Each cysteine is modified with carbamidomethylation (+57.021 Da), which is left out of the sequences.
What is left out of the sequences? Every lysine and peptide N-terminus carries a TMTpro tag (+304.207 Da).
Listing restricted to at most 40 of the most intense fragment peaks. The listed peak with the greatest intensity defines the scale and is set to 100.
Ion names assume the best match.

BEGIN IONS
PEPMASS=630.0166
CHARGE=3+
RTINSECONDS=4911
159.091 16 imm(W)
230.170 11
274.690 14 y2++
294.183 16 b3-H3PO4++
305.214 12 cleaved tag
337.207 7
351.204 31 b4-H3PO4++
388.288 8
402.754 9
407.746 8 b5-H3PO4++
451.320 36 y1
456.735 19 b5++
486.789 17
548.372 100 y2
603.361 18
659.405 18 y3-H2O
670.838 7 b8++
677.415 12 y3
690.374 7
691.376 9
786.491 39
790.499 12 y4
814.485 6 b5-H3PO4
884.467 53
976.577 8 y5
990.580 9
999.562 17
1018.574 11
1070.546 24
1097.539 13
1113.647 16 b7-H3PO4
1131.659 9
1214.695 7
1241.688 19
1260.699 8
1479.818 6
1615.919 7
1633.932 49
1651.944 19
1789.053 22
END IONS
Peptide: RGS[+79.9663]NIWLEPK [99%]
Calculated monoisotopic mass: 1887.0265 Da
Precursor error: +0.8 ppm
Matched intensity: 45%
Cleavages seen: 5 of 9
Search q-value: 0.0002
Protein match: Rab11 family-interacting protein 5 (Rab11fip5, Q6ZQ33)
Protein's organism: Mus musculus
Neutral mass: 1887.028 Da

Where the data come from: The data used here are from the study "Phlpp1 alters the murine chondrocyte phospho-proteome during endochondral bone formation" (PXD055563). organism=Mus musculus. Digestion was done with trypsin. Analysis was carried out on Orbitrap Fusion Lumos.